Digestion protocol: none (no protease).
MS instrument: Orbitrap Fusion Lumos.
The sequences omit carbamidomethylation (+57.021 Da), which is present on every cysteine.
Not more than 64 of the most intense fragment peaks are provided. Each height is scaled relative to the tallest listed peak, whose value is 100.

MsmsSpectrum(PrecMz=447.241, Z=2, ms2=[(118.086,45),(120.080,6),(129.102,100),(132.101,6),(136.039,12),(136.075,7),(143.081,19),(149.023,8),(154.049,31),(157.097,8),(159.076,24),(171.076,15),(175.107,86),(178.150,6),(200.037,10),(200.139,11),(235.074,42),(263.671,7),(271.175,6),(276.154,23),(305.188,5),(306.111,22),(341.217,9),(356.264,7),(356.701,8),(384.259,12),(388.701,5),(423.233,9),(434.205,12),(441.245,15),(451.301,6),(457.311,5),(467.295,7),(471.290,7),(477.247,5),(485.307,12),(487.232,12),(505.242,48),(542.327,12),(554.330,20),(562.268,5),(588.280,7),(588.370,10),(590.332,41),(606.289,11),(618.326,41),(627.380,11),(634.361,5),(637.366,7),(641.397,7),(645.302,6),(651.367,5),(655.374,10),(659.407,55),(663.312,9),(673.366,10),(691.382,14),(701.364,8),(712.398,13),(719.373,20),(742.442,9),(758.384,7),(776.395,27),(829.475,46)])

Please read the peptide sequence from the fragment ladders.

At charge 2+, a precursor m/z of 447.241 gives a neutral mass of 892.467 Da.

y ions in order from the C-terminus, measured from water plus a proton (19.018):
y1 118.086: +99.068 = V
y2 175.107: +57.021 = G
y3 276.154: +101.047 = T
y? 588.370: +312.216 = a mass that would fit R + R
y? 659.407: +71.037 = A
Remaining mass between the last y ion and MH+: 234.07 = a gap consistent with M(+15.99) + S

b series | from N-terminus | start H+ (1.007):
b2 235.074: +234.067 = a gap consistent with M(+15.99) + S
b3 306.111: +71.037 = A
b4 434.205: +128.094 = K
b5 505.242: +71.037 = A
b6 618.326: +113.084 = L/I
b7 719.373: +101.047 = T
b8 776.395: +57.022 = G
Last b -> MH+ - H2O (whole peptide): 99.07 = V

Together the steps give {234.067}AKALTGV, with each open stretch written as its mass. Any L could be I.

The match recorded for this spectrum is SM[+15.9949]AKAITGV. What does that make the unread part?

234.067: SM[+15.9949], 234.067 by calculation
Whole peptide: calculated 892.469 Da, measured 892.467.

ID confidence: confident, 99%
Peaks accounted for: y1 (118.086); y2 (175.107); y3 (276.154); y6 (588.370); y7 (659.407); b2 (235.074); b3 (306.111); b4 (434.205); b5 (505.242); b6 (618.326); b7 (719.373); b8 (776.395); b8 2+ (388.701); y2-H2O (157.097); y7-H2O (641.397); y8-CH4SO (742.442); b2-CH4SO (171.076); b5-CH4SO (441.245); b5-H2O (487.232); b6-CH4SO (554.330); b7-CH4SO (655.374); b7-H2O (701.364); b8-CH4SO (712.398); b8-H2O (758.384); a5 (477.247); a6 (590.332); a7 (691.382); int TG (159.076); int AK (200.139); int AKA (271.175); int AKAI (384.259)